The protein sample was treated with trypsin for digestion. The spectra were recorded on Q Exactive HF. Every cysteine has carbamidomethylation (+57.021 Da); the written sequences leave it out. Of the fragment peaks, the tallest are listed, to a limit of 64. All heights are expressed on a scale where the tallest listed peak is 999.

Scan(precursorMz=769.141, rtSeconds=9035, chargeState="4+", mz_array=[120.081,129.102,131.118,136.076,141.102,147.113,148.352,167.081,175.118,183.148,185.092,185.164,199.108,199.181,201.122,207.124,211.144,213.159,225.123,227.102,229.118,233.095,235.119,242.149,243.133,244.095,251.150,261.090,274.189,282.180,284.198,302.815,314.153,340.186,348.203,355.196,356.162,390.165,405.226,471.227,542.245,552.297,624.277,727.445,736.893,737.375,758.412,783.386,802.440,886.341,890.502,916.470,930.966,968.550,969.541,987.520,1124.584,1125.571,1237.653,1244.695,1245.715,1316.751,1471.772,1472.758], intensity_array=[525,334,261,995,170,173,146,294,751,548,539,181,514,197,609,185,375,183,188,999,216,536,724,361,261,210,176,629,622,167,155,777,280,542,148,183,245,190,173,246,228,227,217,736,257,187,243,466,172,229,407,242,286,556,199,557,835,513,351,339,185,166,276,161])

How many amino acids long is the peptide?
Number of residues: 26.

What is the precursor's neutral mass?
Taking the proton mass 1.00728 off the m/z and then multiplying by 4 gives 3072.535 Da.

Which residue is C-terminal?
Arginine (R).

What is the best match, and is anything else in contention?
{"LQDSPLEMLSVPEYPHLHANHLFMVR": "high"}

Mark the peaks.
120.08 [immonium F] | 136.08 [immonium Y] | 175.12 [y1] | 225.12 [b2-NH3] | 242.15 [b2] | 274.19 [y2] | 340.19 [internal PLE] | 348.20 [internal PHL] | 390.17 [internal PEY] | 405.23 [y3] | 471.23 [internal PLEM] | 552.30 [y4] | 624.28 [internal PEYPH] | 783.39 [b7] | 802.44 [y6] | 916.47 [y7] | 930.97 [y15 2+] | 987.52 [y8] | 1124.58 [y9] | 1237.65 [y10] | 1471.77 [y12]

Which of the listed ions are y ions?
y1, y2, y3, y4, y6, y7, y8, y9, y10, y12 and y15.

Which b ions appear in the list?
b2 and b7.

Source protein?
UDP-4-amino-4-deoxy-L-arabinose--oxoglutarate aminotransferase (arnB, B4ETL5, Proteus mirabilis), residues 271 to 296.

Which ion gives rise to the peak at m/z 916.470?
m/z 916.470 is y7: the last 7 residues (NHLFMVR), charge 1+.